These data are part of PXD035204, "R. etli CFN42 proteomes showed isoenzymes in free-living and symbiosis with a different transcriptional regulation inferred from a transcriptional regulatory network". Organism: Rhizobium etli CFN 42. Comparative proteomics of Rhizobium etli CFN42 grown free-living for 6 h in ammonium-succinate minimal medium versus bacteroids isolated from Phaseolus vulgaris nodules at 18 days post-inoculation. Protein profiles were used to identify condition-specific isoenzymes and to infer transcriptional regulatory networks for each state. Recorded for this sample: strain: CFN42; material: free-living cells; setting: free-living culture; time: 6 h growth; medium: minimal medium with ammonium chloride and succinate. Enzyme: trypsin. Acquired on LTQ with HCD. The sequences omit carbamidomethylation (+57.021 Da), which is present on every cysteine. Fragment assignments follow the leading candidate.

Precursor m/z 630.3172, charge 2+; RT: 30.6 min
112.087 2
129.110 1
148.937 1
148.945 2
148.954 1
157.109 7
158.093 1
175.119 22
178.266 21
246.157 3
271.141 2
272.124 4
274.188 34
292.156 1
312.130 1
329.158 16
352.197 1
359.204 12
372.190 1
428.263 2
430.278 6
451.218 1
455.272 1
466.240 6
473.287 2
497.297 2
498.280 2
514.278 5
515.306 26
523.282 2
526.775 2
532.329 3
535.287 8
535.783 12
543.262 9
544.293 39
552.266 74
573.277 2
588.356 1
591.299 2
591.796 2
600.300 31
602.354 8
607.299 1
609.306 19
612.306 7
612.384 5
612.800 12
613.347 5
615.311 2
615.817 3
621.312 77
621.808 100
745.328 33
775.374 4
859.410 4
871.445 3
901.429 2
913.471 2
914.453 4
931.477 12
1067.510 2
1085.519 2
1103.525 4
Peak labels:
y_1 175.119
y_3 359.204
y_4 515.306
y_8 931.477
y_8²⁺ 466.240
y_9²⁺ 544.293
b_3 329.158
b_5 573.277
b_7 745.328
b_8 901.429
b_8²⁺ 451.218
b_10 1085.519
b_10²⁺ 543.262
y_1-H2O 157.109
y_1-NH3 158.093
y_4-H2O 497.297
y_4-NH3 498.280
y_8-H2O 913.471
y_8-NH3 914.453
y_9-H2O²⁺ 535.287
y_9-NH3²⁺ 535.783
b_3-NH3 312.130
b_10-H2O 1067.510
precursor-H2O²⁺ 621.312
precursor-NH3²⁺ 621.808
imm. R-NH3 112.087
Proposed sequence: GDRPFGDRPSR
Confidence: 0.99
Chemical formula: C52H82N20O17 | Precursor error: +2.5 ppm | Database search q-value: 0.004 | Protein: Pseudouridine synthase (rluB, Q2KBZ0) | Precursor neutral mass: 1258.620 Da | Residues whose order the peaks leave open: G1-D2, P4-F5, G6-D7, P9-S10